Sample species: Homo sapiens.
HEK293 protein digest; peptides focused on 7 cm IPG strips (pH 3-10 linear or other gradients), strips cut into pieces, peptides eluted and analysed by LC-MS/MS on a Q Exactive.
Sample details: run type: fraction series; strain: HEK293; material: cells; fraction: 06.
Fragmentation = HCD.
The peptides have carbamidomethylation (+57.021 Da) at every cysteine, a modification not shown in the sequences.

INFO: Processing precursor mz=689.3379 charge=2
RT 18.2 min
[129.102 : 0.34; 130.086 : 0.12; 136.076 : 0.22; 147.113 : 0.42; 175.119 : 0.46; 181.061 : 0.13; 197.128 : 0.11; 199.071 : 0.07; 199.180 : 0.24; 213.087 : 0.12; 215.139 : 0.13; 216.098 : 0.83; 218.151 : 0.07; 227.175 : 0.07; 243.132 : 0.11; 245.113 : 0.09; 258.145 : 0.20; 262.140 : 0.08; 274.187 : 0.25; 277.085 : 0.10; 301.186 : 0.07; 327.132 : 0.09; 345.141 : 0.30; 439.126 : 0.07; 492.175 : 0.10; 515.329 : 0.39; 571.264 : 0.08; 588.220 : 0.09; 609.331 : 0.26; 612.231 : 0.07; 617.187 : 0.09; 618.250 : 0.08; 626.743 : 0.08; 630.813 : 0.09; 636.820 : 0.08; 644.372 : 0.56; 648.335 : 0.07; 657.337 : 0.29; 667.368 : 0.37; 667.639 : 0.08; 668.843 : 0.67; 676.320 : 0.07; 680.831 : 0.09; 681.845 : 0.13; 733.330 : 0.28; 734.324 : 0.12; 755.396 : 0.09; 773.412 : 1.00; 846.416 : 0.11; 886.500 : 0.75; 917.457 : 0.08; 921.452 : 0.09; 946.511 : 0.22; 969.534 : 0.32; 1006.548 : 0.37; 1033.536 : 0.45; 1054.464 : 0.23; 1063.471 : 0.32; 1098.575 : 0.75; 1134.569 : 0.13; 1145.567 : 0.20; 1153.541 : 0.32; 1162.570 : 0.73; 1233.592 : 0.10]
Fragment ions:
  175.119 y1
  274.187 y2
  515.329 y4
  644.372 y5
  773.412 y6
  886.500 y7
  1033.536 y8
  1162.570 y9
  216.098 b2
  345.141 b3
  492.175 b4
  969.534 y8-CH4SO
  1098.575 y9-CH4SO
  636.820 y10-H2O^2+
  199.071 b2-NH3
  327.132 b3-H2O
  657.337 precursor-CH4SO^2+
  215.139 int. LE-CO
  243.132 int. LE
  277.085 int. EM[+15.9949]
Rank 1: SQEM[+15.9949]LEEQLVR
Estimated confidence: very high
Monoisotopic mass: 1376.6606 Da; Error: +0.5 ppm; Intensity explained: 51%; Protein: Exportin-5 (XPO5, Q9HAV4); Position in protein: 953-963; Observed mass: 1376.661 Da; Stretches of unproven order: S1-Q2, Q8-L9